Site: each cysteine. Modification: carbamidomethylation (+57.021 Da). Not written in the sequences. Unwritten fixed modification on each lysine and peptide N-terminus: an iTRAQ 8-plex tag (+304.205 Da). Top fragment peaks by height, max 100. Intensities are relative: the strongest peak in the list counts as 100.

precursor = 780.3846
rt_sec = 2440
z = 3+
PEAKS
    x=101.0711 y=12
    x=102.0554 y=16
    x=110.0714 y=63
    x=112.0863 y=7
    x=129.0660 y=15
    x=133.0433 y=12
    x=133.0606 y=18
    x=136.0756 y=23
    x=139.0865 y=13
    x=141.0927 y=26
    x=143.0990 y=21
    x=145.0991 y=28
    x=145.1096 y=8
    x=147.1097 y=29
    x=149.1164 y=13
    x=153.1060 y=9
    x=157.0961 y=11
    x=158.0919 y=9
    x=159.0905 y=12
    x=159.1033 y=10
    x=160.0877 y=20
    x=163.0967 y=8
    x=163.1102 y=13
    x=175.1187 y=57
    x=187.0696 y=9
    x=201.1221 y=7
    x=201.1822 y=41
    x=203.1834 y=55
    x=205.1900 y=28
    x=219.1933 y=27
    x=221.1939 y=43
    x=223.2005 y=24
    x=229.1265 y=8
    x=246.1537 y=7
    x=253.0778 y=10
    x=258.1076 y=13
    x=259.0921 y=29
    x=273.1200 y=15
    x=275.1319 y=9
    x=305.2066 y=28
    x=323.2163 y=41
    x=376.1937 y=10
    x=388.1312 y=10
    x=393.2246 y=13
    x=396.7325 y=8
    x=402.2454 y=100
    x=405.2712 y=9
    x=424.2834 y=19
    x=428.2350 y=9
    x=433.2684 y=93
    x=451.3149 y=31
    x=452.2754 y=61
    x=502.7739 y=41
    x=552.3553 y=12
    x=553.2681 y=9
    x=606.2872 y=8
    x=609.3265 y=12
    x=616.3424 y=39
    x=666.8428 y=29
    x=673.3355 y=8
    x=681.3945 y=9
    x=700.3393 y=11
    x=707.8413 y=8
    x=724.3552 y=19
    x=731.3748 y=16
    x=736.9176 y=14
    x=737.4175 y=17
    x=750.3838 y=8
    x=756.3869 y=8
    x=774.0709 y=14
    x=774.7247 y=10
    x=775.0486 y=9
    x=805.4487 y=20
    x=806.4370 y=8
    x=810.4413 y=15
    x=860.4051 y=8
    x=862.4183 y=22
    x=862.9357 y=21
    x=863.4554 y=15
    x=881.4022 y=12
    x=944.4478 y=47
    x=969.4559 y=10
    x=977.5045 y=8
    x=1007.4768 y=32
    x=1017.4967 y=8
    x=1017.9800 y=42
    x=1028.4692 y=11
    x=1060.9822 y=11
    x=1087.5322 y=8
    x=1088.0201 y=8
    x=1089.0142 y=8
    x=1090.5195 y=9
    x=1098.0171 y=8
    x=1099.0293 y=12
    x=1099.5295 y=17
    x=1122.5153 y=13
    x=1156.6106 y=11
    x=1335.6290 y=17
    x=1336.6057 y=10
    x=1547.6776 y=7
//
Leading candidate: FPSRPDNVDFEDVDGVAR - high
Mods: only the fixed ones | Calculated mass: 2338.1496 Da | Neutral mass: 2338.132 Da | Residues the ladder does not order: P2-R4, P5-D6, N7-V8, V13-D14, G15-V16
Explained peaks: 175.1187 = y1; 246.1537 = y2; 402.2454 = y4; 616.3424 = y6; 731.3748 = y7; 860.4051 = y8; 1007.4768 = y9; 1122.5153 = y10; 1335.6290 = y12; 1547.6776 = y14; 944.4478 = y17(2+); 452.2754 = b1; 396.7325 = b4(2+); 502.7739 = b6(2+); 609.3265 = b8(2+); 666.8428 = b9(2+); 862.4183 = b12(2+); 969.4559 = b14(2+); 158.0919 = y1-17; 229.1265 = y2-17; 424.2834 = a1; 774.7247 = parent-17(3+); 553.2681 = internal PSRPD; 102.0554 = Imm-E; 112.0863 = Imm-R-17

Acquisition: Biological source: Penaeus vannamei. Recorded for this sample: material: hepatopancreas; treatment: white spot syndrome virus infection; time: 12 h post infection. Proteins were subjected to digestion with trypsin. Instrument of acquisition: Q Exactive HF.